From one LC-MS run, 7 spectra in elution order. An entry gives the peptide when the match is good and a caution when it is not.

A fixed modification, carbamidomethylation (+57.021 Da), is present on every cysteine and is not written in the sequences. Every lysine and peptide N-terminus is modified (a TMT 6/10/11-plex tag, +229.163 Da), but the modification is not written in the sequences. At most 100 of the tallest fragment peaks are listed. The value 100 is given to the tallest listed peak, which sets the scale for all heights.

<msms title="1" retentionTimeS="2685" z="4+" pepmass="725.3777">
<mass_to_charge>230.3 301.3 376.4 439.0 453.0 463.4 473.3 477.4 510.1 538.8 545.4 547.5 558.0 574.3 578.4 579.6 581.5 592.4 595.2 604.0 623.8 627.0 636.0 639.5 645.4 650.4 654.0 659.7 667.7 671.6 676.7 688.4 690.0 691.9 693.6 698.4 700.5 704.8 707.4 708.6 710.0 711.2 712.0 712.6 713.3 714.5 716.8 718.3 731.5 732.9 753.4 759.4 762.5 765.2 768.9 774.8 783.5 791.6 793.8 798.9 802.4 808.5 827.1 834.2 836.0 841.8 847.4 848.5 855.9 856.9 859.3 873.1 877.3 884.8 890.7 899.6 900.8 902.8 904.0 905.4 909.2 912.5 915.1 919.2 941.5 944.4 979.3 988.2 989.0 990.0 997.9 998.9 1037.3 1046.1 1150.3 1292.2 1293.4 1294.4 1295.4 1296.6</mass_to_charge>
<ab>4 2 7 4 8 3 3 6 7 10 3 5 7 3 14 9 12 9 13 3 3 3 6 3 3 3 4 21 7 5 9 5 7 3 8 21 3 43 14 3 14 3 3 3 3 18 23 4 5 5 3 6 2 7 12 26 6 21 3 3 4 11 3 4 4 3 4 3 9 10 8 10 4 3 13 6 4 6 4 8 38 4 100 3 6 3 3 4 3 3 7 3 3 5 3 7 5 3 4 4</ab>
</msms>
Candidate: not identified

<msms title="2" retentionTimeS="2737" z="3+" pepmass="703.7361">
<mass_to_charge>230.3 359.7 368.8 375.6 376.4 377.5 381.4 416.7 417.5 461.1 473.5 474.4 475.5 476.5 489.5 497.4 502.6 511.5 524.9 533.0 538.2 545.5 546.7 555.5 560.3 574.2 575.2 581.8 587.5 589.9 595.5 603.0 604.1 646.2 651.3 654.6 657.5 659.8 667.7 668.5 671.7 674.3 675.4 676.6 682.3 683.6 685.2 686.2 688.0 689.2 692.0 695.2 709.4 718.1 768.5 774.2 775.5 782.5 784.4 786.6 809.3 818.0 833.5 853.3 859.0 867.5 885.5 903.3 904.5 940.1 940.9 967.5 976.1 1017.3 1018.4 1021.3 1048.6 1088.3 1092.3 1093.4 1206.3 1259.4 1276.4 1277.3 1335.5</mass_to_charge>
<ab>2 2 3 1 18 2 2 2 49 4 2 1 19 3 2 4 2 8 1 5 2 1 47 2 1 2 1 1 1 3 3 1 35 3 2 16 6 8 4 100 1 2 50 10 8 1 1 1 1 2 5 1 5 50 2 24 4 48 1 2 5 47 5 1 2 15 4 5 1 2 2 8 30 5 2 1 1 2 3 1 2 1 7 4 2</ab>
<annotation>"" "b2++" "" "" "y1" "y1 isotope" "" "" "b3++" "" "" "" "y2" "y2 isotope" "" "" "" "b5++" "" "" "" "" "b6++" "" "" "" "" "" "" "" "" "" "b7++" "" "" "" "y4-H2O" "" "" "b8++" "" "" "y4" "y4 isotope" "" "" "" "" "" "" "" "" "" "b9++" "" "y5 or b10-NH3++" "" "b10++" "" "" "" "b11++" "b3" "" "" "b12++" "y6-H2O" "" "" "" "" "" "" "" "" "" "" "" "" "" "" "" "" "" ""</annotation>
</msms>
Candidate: KMDSTANEVEAVK (confident, 99%)
Modified residues: only the fixed ones
Chemical formula: C82[13C]12H160N19[15N]3O29S

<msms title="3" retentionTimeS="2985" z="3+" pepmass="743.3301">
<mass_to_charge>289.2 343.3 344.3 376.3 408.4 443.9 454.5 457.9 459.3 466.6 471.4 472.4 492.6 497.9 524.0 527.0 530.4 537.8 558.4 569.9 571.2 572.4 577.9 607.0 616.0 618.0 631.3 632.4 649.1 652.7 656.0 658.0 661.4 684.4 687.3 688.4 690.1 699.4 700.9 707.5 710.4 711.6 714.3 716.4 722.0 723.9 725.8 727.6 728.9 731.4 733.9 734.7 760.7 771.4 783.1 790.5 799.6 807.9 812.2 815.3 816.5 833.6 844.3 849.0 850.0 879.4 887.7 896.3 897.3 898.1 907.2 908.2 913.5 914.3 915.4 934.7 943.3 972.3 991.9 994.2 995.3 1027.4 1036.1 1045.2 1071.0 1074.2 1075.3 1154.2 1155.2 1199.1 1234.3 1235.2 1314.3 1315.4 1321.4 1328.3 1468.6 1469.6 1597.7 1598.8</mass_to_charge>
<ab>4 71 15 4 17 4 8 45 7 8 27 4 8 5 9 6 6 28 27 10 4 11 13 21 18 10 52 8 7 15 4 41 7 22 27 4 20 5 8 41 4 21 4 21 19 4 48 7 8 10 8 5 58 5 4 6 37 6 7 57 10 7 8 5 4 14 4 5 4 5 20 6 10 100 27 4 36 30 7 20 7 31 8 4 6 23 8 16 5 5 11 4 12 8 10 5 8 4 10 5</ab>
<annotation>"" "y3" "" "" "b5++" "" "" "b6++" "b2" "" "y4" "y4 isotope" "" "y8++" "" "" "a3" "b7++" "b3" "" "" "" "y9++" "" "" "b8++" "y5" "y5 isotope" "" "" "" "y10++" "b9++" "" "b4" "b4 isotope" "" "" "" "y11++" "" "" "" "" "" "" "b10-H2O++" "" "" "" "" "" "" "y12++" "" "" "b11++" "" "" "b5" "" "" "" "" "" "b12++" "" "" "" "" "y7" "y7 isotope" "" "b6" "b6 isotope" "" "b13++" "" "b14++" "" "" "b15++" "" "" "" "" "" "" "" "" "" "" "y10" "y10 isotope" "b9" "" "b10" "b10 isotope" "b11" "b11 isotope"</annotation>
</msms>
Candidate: N(+0.98)NVEQVCCSFECQPAR (probable, 95%)
Modified residues: deamidation on N1
Chemical formula: C87[13C]4H143N26[15N]O32S3

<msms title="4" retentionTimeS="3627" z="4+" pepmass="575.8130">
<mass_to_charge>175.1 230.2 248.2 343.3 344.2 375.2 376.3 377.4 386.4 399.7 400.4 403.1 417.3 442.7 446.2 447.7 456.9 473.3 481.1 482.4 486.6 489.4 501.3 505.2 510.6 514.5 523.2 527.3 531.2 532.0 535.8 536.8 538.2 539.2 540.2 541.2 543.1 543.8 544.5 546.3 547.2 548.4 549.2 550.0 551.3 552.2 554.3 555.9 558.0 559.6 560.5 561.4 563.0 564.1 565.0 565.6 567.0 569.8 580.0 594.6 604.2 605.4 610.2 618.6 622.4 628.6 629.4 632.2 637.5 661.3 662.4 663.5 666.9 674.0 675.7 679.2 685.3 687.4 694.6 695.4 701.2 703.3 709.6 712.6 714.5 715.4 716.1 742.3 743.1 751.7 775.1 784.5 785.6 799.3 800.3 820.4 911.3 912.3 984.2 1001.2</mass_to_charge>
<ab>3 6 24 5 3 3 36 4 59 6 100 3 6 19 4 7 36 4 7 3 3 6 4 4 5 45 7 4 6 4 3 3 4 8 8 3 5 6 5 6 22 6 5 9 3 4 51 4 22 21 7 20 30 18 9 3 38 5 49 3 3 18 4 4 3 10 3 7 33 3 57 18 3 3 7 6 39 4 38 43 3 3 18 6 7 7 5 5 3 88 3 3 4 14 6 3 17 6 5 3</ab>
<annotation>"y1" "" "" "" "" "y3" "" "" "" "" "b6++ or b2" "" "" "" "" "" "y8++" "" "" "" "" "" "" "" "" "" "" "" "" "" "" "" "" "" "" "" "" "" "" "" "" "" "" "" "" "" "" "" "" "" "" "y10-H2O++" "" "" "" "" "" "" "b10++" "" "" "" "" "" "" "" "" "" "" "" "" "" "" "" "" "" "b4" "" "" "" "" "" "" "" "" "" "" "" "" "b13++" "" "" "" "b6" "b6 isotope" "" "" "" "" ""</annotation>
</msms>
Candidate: GLREGGAM(+15.99)AAARDPPEVSLR as its M+2 isotope (possible, 45%)

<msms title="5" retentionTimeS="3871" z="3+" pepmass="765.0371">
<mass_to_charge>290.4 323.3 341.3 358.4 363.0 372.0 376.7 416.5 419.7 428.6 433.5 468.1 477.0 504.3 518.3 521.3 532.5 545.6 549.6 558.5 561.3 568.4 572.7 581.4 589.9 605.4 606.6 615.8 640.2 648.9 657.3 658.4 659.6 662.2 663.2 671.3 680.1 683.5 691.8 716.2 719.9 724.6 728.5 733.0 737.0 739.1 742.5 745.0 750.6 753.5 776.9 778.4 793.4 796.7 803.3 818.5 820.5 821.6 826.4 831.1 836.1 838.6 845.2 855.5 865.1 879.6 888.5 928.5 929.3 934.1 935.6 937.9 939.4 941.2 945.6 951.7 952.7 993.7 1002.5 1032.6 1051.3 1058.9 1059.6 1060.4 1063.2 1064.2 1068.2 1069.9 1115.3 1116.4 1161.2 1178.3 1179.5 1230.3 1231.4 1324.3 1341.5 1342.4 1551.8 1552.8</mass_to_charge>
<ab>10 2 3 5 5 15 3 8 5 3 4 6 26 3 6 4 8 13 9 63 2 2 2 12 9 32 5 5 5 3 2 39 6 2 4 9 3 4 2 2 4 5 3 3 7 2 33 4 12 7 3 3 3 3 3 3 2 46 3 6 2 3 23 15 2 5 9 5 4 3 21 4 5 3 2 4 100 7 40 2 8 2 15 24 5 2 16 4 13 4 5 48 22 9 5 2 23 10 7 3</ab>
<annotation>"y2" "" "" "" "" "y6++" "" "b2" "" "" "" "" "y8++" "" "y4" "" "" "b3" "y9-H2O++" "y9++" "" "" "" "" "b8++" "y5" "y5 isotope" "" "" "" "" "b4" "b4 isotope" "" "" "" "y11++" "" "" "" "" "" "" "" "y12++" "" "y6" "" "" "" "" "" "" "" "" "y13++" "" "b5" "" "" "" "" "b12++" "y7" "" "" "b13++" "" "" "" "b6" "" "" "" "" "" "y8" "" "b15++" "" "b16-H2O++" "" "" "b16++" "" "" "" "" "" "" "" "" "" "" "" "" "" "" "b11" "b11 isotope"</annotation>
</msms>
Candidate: ADELYNQDYPIHSVEDR (confident, 99%)
Modified residues: only the fixed ones
Chemical formula: C97[13C]4H150N25[15N]O35

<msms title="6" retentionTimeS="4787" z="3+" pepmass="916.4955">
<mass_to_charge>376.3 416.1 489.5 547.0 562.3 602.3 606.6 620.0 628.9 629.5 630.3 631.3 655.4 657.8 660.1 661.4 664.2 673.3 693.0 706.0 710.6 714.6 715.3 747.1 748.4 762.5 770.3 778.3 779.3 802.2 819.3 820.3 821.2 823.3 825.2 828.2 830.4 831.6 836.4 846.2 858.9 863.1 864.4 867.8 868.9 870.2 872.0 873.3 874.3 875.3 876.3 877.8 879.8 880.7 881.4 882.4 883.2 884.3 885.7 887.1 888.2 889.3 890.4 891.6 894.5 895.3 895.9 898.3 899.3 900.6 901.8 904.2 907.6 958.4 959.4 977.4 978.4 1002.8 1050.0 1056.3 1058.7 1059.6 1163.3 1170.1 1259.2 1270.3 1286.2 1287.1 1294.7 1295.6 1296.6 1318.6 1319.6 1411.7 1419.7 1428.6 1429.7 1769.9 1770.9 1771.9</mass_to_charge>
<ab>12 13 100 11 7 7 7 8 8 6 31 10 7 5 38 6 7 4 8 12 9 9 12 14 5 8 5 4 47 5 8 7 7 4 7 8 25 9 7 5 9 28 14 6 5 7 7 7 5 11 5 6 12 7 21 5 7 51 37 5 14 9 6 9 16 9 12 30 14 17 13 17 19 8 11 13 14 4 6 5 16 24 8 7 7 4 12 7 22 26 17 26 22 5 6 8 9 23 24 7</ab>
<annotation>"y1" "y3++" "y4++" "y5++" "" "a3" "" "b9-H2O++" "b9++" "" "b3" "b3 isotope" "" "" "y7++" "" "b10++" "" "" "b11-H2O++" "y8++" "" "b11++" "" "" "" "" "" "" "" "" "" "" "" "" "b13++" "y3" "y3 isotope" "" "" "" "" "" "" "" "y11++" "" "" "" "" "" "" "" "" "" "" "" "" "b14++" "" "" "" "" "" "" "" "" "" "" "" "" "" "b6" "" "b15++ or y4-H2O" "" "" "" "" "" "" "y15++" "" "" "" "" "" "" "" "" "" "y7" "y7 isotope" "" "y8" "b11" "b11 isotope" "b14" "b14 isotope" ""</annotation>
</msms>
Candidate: REDGGYTFTATPEDFPKK as its M+1 isotope (confident, 99%)
Modified residues: only the fixed ones
Chemical formula: C116[13C]12H195N26[15N]3O37

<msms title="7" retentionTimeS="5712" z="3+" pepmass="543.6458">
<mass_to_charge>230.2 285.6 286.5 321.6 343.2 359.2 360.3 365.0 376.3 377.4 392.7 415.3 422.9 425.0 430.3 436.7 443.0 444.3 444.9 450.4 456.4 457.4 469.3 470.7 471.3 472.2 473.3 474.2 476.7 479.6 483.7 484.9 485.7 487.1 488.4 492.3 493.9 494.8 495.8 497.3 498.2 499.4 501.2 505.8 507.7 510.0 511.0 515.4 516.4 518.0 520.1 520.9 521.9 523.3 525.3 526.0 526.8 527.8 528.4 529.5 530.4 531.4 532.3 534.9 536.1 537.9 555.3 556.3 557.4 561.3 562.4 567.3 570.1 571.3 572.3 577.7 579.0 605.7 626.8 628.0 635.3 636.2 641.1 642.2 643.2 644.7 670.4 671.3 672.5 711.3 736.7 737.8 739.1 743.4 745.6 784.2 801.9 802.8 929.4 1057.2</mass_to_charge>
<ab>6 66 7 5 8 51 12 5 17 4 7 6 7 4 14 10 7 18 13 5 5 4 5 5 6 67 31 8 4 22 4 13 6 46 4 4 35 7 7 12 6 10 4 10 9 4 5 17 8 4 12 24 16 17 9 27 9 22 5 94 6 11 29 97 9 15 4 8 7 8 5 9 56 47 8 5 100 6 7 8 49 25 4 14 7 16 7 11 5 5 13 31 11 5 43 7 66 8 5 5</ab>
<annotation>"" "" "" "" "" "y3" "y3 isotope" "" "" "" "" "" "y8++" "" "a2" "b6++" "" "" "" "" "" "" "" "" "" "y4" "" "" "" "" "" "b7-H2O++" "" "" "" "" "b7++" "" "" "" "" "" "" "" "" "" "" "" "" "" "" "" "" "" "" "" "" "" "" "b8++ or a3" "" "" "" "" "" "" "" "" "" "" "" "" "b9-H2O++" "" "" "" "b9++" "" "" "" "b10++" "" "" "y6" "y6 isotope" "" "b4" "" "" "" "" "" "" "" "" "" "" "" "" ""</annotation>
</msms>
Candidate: VEVLNSDAVLPSR as its M+1 isotope (confident, 98%)
Modified residues: only the fixed ones
Chemical formula: C68[13C]4H123N18[15N]O23

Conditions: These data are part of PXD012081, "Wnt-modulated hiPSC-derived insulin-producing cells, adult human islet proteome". organism=Homo sapiens. Conditions of this sample: run type: fraction series; material: hiPSC-derived pancreatic endocrine cells and adult pancreatic islets (mixed in TMT pool); extract: basic pH reversed-phase peptide fraction. The enzyme used for digestion was trypsin. The instrument in this experiment was Orbitrap Fusion; ions were fragmented by CID. MS2 resolution: low (0.5 m/z tolerance).